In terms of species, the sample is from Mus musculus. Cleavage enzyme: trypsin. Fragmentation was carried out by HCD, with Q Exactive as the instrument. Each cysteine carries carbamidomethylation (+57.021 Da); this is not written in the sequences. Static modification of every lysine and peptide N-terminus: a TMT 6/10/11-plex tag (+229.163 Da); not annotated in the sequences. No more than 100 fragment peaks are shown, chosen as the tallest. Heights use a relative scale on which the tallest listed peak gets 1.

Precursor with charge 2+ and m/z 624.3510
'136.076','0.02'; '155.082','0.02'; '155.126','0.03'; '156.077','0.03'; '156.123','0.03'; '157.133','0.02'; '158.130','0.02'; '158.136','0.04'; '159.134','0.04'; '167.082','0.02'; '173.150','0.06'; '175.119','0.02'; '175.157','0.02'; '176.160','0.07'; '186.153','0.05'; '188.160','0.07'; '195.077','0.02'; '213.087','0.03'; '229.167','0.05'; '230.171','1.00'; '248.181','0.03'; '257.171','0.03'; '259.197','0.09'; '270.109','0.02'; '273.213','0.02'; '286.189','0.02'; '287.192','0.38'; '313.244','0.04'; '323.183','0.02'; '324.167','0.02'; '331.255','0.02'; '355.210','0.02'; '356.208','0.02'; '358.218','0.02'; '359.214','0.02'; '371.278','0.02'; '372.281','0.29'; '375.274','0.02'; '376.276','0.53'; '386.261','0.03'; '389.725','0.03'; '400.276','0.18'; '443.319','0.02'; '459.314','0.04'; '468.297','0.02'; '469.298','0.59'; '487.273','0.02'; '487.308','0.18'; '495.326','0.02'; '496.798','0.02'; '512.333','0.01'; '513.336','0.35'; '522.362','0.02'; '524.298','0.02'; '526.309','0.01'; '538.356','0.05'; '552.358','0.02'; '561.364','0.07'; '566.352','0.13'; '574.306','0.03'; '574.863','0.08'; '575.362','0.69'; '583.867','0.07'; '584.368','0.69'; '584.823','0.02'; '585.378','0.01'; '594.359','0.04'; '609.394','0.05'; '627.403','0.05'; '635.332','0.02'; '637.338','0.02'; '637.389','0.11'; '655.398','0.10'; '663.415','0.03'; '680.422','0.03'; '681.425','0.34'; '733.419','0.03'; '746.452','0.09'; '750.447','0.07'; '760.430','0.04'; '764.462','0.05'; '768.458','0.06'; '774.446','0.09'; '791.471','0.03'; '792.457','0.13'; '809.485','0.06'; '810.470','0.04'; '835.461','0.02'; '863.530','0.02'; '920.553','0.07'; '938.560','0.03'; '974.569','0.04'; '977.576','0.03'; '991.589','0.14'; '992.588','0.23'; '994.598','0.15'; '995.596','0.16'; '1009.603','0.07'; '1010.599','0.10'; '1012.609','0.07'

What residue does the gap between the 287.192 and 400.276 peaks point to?
Peak-to-peak difference 113.084; matches leucine or isoleucine (L/I), residue mass 113.084.

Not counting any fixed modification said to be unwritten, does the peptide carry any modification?
Yes. To report: phosphorylation on S3.

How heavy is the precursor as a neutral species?
The neutral mass is 1246.687 Da, from (m/z − 1.00728) × 2.

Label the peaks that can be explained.
376.276 y1 +K
513.336 y2 +H
584.368 y3 +A
681.425 y4 +P
287.192 b1 +G
400.276 b2 +I
495.326 y2-H2O
663.415 y4-H2O
750.447 y5-H3PO4
863.530 y6-H3PO4
469.298 b3-H3PO4
566.352 b4-H3PO4
637.389 b5-H3PO4
774.446 b6-H3PO4
259.197 a1
372.281 a2
575.362 parent-H3PO4^2+
230.171 cleaved tag

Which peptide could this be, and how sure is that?
GIS[+79.9663]PAHK, very strong

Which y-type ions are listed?
y1, y2, y3 and y4.

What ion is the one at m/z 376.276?
That's y1 at m/z 376.276, in other words the last residue (K), charge 1+.

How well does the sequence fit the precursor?
Since the calculated m/z is 624.3493, the error works out to +2.7 ppm.